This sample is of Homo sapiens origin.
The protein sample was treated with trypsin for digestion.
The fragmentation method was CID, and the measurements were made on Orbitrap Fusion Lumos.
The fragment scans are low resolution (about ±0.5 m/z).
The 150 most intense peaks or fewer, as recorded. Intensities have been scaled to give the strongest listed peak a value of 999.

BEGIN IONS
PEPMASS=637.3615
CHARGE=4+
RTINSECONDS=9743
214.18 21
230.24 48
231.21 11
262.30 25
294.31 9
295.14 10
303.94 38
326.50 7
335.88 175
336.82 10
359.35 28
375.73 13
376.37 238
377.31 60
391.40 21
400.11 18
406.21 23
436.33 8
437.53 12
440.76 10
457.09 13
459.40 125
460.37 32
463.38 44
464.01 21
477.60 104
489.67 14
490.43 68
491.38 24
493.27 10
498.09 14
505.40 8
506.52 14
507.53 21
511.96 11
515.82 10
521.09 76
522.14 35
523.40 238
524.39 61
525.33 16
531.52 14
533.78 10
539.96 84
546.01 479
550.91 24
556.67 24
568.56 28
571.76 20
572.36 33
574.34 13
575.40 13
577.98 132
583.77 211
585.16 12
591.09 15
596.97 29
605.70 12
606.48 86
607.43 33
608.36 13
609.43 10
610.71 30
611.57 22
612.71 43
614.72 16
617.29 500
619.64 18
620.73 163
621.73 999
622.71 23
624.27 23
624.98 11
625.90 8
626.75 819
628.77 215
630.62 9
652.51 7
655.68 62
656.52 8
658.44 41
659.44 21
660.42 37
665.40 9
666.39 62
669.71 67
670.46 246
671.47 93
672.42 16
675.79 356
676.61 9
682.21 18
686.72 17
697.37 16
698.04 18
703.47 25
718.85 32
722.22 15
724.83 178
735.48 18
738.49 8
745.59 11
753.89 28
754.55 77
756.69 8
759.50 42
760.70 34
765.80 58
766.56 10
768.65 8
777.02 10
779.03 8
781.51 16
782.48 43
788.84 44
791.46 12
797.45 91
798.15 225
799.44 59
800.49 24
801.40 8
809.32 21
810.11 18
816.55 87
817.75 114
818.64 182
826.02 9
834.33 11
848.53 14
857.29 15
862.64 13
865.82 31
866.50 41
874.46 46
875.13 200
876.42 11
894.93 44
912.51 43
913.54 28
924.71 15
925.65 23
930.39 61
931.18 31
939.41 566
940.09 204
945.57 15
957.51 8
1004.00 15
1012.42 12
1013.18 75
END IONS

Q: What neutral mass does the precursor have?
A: Neutral mass: 2545.417 Da; formula: (m/z − 1.00728) × 4.

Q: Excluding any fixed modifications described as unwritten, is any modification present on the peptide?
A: Yes (a TMT 6/10/11-plex tag on the N-terminus, oxidation on M17 and a TMT 6/10/11-plex tag on K18).

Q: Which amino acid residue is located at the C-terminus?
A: K (lysine).

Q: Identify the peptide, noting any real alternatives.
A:
1. (+229.16)-FIPATGHSLRPLDIEFM(+15.99)K(+229.16) (very high)

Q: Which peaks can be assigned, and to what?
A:
335.88 → y3(2+)
376.37 → y1
477.60 → b7(2+)
490.43 → b2
491.38 → b2 isotope
523.40 → y2
524.39 → y2 isotope
546.01 → b13(3+)
583.77 → b14(3+)
626.75 → b15(3+)
658.44 → b4
659.44 → b4 isotope
670.46 → y3
671.47 → y3 isotope
675.79 → b16(3+)
759.50 → b5
797.45 → y11(2+)
799.44 → y4
800.49 → y4 isotope
816.55 → b6
912.51 → y5
913.54 → y5 isotope
939.41 → b15(2+)

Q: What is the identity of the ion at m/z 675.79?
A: The peak at m/z 675.79 is b16(3+): the first 16 residues (FIPATGHSLRPLDIEF), charge 3+.

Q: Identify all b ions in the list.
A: b2, b4, b5, b6, b7, b13, b14, b15 and b16.

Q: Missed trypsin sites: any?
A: None present.